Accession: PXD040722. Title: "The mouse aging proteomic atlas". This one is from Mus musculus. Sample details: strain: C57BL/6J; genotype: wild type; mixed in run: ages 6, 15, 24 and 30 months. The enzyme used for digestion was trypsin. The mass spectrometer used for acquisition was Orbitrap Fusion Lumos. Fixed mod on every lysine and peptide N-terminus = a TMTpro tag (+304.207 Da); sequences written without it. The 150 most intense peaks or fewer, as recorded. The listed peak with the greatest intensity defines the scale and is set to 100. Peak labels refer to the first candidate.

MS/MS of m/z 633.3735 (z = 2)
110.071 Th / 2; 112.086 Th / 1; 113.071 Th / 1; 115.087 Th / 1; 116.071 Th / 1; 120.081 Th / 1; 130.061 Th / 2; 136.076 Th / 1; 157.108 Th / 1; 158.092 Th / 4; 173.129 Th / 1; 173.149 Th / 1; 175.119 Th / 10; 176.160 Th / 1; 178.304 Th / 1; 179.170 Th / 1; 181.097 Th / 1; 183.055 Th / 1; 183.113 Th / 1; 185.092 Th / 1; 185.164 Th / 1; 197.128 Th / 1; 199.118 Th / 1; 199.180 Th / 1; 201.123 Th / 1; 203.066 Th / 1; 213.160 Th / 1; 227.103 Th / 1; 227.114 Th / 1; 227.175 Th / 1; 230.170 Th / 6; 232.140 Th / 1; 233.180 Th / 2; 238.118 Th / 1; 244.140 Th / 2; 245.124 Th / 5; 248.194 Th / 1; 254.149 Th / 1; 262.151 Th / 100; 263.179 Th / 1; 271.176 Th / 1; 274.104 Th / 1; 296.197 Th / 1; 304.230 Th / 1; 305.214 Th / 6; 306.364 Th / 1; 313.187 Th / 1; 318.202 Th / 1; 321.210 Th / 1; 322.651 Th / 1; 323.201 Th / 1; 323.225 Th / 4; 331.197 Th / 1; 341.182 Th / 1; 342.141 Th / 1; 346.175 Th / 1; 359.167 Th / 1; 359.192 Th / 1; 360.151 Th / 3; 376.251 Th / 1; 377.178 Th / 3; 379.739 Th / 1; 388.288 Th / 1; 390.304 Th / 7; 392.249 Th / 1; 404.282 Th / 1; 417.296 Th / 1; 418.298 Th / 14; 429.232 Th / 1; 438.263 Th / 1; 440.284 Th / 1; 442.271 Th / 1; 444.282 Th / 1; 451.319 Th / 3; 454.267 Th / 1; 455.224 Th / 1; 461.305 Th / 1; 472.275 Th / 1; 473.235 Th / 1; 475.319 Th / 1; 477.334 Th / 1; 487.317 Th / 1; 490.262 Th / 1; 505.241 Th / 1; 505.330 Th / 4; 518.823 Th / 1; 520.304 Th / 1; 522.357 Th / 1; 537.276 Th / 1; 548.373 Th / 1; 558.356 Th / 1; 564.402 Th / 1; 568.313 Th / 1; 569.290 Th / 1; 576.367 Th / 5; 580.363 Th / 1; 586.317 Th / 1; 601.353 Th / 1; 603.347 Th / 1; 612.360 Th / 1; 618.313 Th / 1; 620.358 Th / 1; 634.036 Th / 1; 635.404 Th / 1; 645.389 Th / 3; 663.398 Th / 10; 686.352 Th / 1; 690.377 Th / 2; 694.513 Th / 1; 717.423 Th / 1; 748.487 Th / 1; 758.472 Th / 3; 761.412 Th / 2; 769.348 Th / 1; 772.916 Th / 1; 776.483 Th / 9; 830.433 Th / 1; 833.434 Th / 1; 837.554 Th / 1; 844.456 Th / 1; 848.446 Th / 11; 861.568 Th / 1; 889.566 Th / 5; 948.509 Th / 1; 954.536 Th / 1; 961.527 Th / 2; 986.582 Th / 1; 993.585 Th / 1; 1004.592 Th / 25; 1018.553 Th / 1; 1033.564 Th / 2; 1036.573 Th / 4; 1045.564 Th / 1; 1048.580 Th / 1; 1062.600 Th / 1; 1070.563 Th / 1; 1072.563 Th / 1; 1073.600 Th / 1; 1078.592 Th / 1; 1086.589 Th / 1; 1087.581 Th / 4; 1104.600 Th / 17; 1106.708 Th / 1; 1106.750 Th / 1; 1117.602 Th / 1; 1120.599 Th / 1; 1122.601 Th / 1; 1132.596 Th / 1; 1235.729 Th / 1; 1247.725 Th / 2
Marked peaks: 112.086: imm(R-NH3), 157.108: y1-H2O, 158.092: y1-NH3, 173.129: int(SL-CO), 175.119: y1, 183.113: int(SL-H2O), 199.180: int(LL-CO), 201.123: int(SL), 203.066: int(DS), 227.175: int(LL), 244.140: y2-H2O, 245.124: y2-NH3, 262.151: y2, 305.214: cleaved tag, 359.167: y3-H2O, 359.192: int(SASL), 360.151: y3-NH3, 377.178: y3, 390.304: a1, 418.298: b1, 429.232: int(SLLD), 473.235: y4-NH3, 477.334: a2, 487.317: b2-H2O, 490.262: y4, 505.330: b2, 548.373: a3, 558.356: b3-H2O, 576.367: b3, 586.317: y5-NH3, 603.347: y5, 635.404: a4, 645.389: b4-H2O, 663.398: b4, 690.377: y6, 748.487: a5, 758.472: b5-H2O, 761.412: y7, 776.483: b5, 830.433: y8-H2O, 848.446: y8, 861.568: a6, 889.566: b6, 986.582: b7-H2O, 1004.592: b7
Hits:
1) ISASLLDSR - high, 99%
Modified residues: only the fixed ones | Calculated mass: 1264.7312 Da | Error: +1.0 ppm | Matched intensity: 72% | Bond coverage: 8 of 8 | Residues the ladder does not order: none